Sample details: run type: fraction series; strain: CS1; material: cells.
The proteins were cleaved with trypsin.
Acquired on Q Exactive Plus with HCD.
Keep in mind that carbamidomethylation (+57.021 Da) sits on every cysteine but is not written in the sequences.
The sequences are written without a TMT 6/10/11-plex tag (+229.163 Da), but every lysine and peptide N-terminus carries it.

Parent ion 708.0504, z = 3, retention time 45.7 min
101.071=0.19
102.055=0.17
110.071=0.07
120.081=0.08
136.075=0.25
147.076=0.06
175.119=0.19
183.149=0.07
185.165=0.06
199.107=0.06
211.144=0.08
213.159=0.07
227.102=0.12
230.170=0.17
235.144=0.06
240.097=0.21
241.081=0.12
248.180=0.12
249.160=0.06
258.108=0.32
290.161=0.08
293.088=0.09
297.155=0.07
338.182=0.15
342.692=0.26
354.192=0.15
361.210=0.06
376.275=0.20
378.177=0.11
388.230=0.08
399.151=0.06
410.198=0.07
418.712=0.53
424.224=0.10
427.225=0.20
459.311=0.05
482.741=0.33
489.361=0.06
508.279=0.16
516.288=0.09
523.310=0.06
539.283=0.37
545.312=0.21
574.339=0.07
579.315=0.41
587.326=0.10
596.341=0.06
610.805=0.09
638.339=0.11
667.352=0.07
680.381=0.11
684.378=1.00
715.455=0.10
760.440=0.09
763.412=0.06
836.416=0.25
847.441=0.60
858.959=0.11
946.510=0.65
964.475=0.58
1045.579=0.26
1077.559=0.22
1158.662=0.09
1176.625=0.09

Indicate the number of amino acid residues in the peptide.
17 residues in total.

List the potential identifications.
MFAQEQLVVYPAQGVGR
Match probability: 99%

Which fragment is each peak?
101.071 is imm Q, 102.055 is imm E, 120.081 is imm F, 136.075 is imm Y, 175.119 is y1, 185.165 is internal LV-28, 213.159 is internal LV, 230.170 is tag ion, 240.097 is internal QE-18, 258.108 is internal QE, 297.155 is internal PAQ, 342.692 is y7^2, 361.210 is b1, 388.230 is y4, 424.224 is y8^2, 508.279 is b2, 516.288 is y5, 579.315 is b3, 587.326 is y6, 667.352 is y7-17, 684.378 is y7, 763.412 is y14-18^2, 836.416 is b5, 847.441 is y8, 946.510 is y9, 964.475 is b6, 1045.579 is y10, 1077.559 is b7, 1158.662 is y11, 1176.625 is b8

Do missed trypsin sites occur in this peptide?
None.

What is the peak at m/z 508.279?
m/z 508.279 is identified as b2, representing the first 2 residues (MF), charge 1+.

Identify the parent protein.
CarD family transcriptional regulator (E8L03_04595, A0ABX6NCC9), residues 1 to 17 (shared; other genes: 1).

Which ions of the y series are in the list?
y1, y4, y5, y6, y7, y8, y9, y10 and y11.